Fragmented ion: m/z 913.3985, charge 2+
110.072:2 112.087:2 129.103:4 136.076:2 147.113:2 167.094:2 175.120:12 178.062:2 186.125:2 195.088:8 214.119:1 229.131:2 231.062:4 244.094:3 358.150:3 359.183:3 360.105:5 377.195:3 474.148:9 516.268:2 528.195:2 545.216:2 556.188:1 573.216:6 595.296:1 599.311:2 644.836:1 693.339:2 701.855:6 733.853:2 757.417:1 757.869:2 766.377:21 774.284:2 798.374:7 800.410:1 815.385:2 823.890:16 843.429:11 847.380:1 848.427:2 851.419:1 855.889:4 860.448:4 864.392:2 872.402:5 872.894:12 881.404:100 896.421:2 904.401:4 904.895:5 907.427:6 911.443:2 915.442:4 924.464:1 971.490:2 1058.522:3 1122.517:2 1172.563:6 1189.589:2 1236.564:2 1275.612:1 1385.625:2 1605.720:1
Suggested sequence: DDENVNSQPFM[Oxidation]RW[Oxidation]R
Match confidence: 80%
Not ruled out: DDENVNSQP[Oxidation]FMRW[Oxidation]R (5%)
The doubt is over which residue is modified.
Precursor neutral mass: 1824.782 Da
Fragment annotation, taking the likeliest candidate: 175.120 y(1) +R | 377.195 y(2) +W[Oxidation] | 733.853 y(11) 2+ | 798.374 y(12) 2+ +E | 855.889 y(13) 2+ +D | 231.062 b(2) +DD | 360.105 b(3) +E | 474.148 b(4) +N | 573.216 b(5) +V | 359.183 y(2)-H2O | 516.268 y(3)-NH3 | 907.427 y(6)-NH3 | 1122.517 y(8)-NH3 | 1189.589 y(9)-CH4SO | 1236.564 y(9)-NH3 | 701.855 y(11)-CH4SO 2+ | 766.377 y(12)-CH4SO 2+ | 823.890 y(13)-CH4SO 2+ | 847.380 y(13)-NH3 2+ | 556.188 b(5)-NH3 | 881.404 parent-CH4SO 2+ | 904.401 parent-H2O 2+ | 904.895 parent-NH3 2+ | 112.087 R-NH3 immonium

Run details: The protein sample was treated with trypsin for digestion. Fragment ions were generated by HCD.